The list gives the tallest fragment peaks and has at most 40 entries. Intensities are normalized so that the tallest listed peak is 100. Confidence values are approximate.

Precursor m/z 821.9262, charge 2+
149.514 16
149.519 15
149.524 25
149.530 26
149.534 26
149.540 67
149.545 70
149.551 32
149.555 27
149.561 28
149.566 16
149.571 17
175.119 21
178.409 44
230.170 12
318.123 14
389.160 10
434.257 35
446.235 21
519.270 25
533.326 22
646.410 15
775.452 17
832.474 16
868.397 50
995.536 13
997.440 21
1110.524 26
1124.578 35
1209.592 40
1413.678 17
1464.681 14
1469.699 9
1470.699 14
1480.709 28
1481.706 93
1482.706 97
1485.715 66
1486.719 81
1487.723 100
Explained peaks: 175.119 is y1 +R, 519.270 is y4 +IAC[+57.0215], 868.397 is y7 +GYE, 997.440 is y8 +E, 1110.524 is y9 +I, 1209.592 is y10 +V, 434.257 is b1 +[+304.2071]-E, 533.326 is b2 +V, 646.410 is b3 +I, 775.452 is b4 +E, 832.474 is b5 +G, 995.536 is b6 +Y, 1124.578 is b7 +E, 318.123 is y2-NH3, 389.160 is y3-NH3
Shortlist:
  [+304.2071]-EVIEGYEIAC[+57.0215]R (99%)
Modified residues: a TMTpro tag on the N-terminus and carbamidomethylation on C10; Elemental formula: C65[13C]7H116N16[15N]2O23S; Theoretical neutral mass: 1641.8357 Da; Bonds covered: 8 of 10; Protein match: T-complex protein 1 subunit theta (CCT8, P50990); Precursor neutral mass: 1641.838 Da; Termini: one end was not made by the enzyme

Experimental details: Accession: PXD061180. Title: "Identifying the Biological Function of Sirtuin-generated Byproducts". The sample material stems from Homo sapiens. Sample conditions: strain: HCT116; material: cell lysate; extract: soluble fraction after 48-58 °C heat gradient; multiplexed treatments: water control, O-acetyl-ADP-ribose, ADP-ribose, nicotinamide, NAD, AMP (1 mM each). Proteins were digested with trypsin. Data were collected with HCD fragmentation on Orbitrap Fusion Lumos.